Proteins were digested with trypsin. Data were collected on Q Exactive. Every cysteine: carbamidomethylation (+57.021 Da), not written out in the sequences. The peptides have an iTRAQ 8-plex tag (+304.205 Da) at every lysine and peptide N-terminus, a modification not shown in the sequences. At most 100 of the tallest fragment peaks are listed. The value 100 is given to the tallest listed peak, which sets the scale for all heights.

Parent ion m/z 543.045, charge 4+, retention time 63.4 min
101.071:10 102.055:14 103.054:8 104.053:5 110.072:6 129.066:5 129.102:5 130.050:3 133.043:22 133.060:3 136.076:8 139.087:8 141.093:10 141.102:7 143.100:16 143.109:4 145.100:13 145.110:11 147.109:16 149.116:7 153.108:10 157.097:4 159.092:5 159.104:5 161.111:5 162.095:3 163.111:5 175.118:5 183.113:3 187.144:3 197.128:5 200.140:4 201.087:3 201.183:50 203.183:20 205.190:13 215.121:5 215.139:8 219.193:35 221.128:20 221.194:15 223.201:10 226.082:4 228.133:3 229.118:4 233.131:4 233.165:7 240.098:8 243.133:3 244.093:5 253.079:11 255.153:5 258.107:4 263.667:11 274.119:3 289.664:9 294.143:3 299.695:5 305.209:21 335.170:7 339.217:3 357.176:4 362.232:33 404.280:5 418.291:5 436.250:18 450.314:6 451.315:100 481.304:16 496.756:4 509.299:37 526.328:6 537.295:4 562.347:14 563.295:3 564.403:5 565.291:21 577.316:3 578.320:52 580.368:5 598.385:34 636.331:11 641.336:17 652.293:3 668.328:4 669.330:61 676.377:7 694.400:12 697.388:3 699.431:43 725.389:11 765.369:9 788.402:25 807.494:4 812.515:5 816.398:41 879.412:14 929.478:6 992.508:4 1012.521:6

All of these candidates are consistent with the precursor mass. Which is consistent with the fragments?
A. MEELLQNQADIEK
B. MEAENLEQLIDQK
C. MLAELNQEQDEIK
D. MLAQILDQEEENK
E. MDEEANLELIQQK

B
The b and y ions that match come to 4 for A, 7 for B, 3 for C, 3 for D and 2 for E.

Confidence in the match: 99%
Fragment assignments:
101.071  immonium Q
102.055  immonium E
104.053  immonium M
305.209  intact tag
436.250  b1
451.315  y1
537.295  a2
562.347  y2-NH3
565.291  b2
636.331  b3
694.400  y3
765.369  b4
879.412  b5